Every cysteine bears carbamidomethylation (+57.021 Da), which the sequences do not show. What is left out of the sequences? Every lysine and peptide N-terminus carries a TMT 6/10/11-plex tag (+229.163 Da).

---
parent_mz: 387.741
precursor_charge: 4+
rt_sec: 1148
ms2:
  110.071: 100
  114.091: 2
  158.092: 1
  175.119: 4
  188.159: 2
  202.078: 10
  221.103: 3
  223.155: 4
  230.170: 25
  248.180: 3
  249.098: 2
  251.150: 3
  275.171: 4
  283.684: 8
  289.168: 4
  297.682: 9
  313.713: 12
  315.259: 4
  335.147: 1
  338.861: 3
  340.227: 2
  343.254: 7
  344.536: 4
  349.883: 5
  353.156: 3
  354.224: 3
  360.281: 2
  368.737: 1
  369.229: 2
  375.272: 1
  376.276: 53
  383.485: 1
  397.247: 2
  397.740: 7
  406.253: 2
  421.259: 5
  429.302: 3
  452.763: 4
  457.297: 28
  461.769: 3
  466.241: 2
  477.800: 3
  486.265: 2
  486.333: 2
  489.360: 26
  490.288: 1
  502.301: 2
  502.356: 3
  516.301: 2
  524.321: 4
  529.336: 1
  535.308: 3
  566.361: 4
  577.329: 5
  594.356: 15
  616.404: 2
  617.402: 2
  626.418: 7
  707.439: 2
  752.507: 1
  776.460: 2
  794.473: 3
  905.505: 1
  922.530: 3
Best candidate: INHLSQHLK
Confidence: 0.99
Alternative assignments: none found
Intensity explained: 80%; Bond coverage: 8 of 8; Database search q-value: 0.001; Precursor neutral mass: 1546.935 Da; Order not shown by the fragments: none
Peaks accounted for: imm. H 110.071 | internal HL-CO 223.155 | cleaved tag 230.170 | internal HL 251.150 | b3-NH3^2 289.168 | b3^2 297.682 | y3^2 313.713 | a1 315.259 | internal SQH-H2O 335.147 | b1 343.254 | internal SQH 353.156 | b4^2 354.224 | y4-NH3^2 369.229 | y1 376.276 | precursor-NH3^4 383.485 | b5^2 397.740 | y5^2 421.259 | a2 429.302 | b6-H2O^2 452.763 | b2 457.297 | b6^2 461.769 | internal HLSQ 466.241 | y6^2 477.800 | y2 489.360 | a3 566.361 | b3-NH3 577.329 | b3 594.356 | y3 626.418 | b4 707.439 | b5-H2O 776.460 | b5 794.473 | b6-NH3 905.505 | b6 922.530

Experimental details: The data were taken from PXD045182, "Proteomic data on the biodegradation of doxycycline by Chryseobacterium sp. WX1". This sample is of Chryseobacterium sp. P567 origin. Recorded for this sample: strain: WX1; material: cells; time: 24 h; medium: doxycycline degradation medium. Protein cleavage by trypsin. Run on Orbitrap Exploris 480, fragmented with HCD.